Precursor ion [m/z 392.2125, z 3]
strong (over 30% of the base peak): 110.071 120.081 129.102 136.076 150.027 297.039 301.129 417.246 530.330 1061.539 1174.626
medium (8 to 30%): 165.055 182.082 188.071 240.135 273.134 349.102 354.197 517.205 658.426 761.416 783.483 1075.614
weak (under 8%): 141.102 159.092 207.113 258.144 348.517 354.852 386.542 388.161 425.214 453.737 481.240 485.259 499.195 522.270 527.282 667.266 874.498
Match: HYSEKLREL - very strong, 99%
Chemical formula: C52H83N15O16 | Bond coverage: 6 of 8 | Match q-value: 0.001 | Protein match: Serine/threonine-protein kinase Nek6 (NEK6, Q9HC98) | Measured neutral mass: 1173.616 Da | Order not shown by the fragments: H1-Y2, R7-E8
Fragment ions: 417.246 y3, 530.330 y4, 658.426 y5, 874.498 y7, 301.129 b2, 388.161 b3, 517.205 b4, 522.270 b8^2, 499.195 b4-H2O, 273.134 a2, 1174.626 precursor, 110.071 H immonium, 136.076 Y immonium

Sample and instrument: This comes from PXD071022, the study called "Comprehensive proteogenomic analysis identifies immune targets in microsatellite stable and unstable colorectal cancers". Sample organism: Homo sapiens. Experimental condition: material: primary tumor tissue (colon); clinical group: colorectal adenocarcinoma; extract: HLA class I peptides (W6/32 immunoprecipitation). No protease digestion was performed before the peptides were measured. Acquisition instrument: Orbitrap Ascend.